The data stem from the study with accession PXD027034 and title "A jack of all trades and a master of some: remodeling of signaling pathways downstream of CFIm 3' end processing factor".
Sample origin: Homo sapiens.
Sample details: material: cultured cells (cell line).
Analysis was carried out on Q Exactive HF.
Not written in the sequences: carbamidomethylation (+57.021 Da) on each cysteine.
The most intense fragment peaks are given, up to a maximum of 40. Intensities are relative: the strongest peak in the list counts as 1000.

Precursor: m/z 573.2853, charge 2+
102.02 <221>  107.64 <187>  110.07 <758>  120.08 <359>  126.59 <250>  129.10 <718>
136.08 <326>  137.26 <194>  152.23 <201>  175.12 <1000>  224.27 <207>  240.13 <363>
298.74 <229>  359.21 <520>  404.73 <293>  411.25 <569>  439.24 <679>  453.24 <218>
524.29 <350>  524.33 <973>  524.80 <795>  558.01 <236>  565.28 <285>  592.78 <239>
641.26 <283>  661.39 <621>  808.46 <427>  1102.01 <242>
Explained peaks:
175.12,y1+ +R
411.25,y3+ +VH
524.33,y4+ +L
661.39,y5+ +H
808.46,y6+ +F
404.73,y6++
439.24,y7-H3PO4++
240.13,b3-H3PO4+
524.29,p-H3PO4++
110.07,H immonium
120.08,F immonium
Peptide call: AVS[+79.9663]FHLVHR - almost certain, 99%
Chemical formula: C49H77N16O14P
Precursor mass error: +1.5 ppm
Protein's organism: Homo sapiens
Neutral mass: 1144.556 Da
Residues the ladder does not order: A1-S3, V7-H8